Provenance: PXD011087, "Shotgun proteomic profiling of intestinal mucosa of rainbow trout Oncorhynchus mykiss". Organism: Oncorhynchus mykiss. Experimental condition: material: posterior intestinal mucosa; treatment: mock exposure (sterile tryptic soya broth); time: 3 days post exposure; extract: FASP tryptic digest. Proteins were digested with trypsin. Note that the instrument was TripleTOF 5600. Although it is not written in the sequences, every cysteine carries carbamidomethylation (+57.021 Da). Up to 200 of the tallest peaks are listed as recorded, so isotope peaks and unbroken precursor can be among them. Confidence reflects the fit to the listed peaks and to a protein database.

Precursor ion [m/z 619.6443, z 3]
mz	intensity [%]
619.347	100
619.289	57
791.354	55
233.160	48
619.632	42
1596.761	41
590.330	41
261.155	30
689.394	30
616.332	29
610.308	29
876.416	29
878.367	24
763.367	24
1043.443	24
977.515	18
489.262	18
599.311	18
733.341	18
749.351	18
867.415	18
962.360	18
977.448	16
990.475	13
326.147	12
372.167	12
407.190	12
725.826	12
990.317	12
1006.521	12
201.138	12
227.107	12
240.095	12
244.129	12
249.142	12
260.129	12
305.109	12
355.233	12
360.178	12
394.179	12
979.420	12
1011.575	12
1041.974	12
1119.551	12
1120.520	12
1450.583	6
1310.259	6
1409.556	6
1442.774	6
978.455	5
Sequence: FLADKYEWDVSEARK 90%
Formula: C85H125N21O26
Precursor error: +0.3 ppm
Intensity explained: 26%
Bond coverage: 6 of 14
Neutral mass: 1855.911 Da
Residues whose order the peaks leave open: F1-L2, D4-Y6, W8-D9, S11-K15
Identified fragments:
ion	m/z
a2	233.160
b2	261.155
internal DKY	407.190
y5	590.330
y6	689.394
b12-H2O^2	733.341
y12^2	763.367
b7	867.415
y9	1119.551
y13	1596.761